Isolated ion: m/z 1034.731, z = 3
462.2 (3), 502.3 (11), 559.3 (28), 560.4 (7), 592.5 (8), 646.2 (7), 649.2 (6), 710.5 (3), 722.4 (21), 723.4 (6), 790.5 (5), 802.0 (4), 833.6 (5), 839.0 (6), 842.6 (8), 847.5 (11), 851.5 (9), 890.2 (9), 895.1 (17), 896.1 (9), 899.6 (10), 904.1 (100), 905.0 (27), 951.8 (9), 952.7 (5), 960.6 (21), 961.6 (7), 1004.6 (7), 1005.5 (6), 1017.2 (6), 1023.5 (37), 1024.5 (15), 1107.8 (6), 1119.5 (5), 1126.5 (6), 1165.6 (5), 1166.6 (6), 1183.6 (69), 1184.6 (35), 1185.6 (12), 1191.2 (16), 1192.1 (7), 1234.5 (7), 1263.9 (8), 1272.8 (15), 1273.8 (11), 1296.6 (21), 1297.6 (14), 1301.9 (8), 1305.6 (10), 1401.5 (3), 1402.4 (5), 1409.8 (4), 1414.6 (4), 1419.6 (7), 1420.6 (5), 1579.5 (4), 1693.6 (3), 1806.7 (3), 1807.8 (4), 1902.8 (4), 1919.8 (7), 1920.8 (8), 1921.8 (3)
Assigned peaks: 502.3 y4, 559.3 y5 +G, 722.4 y6 +Y, 851.5 y7 +E, 1023.5 y9 +GD, 1183.6 y10 +C[Carbamidomethyl], 592.5 y10(2+), 1296.6 y11 +I, 1409.8 y12 +L, 842.6 y14(2+) +C[Carbamidomethyl]N, 899.6 y15(2+) +N, 1107.8 y19(2+), 646.2 b5, 1119.5 b10, 1234.5 b11 +D, 1305.6 b12 +A, 1419.6 b13 +N, 710.5 b13(2+), 1579.5 b14 +C[Carbamidomethyl], 790.5 b14(2+), 1693.6 b15 +N, 847.5 b15(2+), 1806.7 b16 +L, 904.1 b16(2+), 1919.8 b17 +I, 960.6 b17(2+), 1126.5 b20(2+) +C[Carbamidomethyl]GD, 1191.2 b21(2+) +E, 1272.8 b22(2+) +Y, 1165.6 y10-H2O, 1166.6 y10-NH3, 1401.5 b13-H2O, 895.1 b16-H2O(2+), 1902.8 b17-NH3, 951.8 b17-H2O(2+) or b17-NH3(2+), 1263.9 b22-H2O(2+) or b22-NH3(2+), 723.4 y6 iso1, 1024.5 y9 iso1, 1184.6 y10 iso1, 1297.6 y11 iso1, 1420.6 b13 iso1, 1807.8 b16 iso1, 1920.8 b17 iso1
Likeliest peptide: DKD[Carbamidomethyl]DDGGEDDDANC[Carbamidomethyl]NLIC[Carbamidomethyl]GDEYGPETR [10%]; else DKDD[Carbamidomethyl]DGGEDDDANC[Carbamidomethyl]NLIC[Carbamidomethyl]GDEYGPETR [10%]; else DKDDD[Carbamidomethyl]GGEDDDANC[Carbamidomethyl]NLIC[Carbamidomethyl]GDEYGPETR [10%]; else D[Carbamidomethyl]KDDDGGEDDDANC[Carbamidomethyl]NLIC[Carbamidomethyl]GDEYGPETR [10%]; else something else [60%]
The doubt is over which residue is modified.
Neutral mass: 3101.171 Da

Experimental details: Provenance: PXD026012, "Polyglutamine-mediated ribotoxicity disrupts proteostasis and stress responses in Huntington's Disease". The study's record names Homo sapiens and Mus musculus. The study asks how polyglutamine-expanded huntingtin disrupts translation, leading to ribosome pausing, collisions and eIF5A depletion in Huntington's disease models. Proteomics was done on isolated polysomes, including RNase-digested polysomes, and on detergent-resistant aggregate fractions from HD mouse brain and cultured cells. Experimental condition: method: CID, ion trap MS/MS peak list (MaxQuant). For digestion, trypsin was used. Fragment tolerance: 0.5 m/z.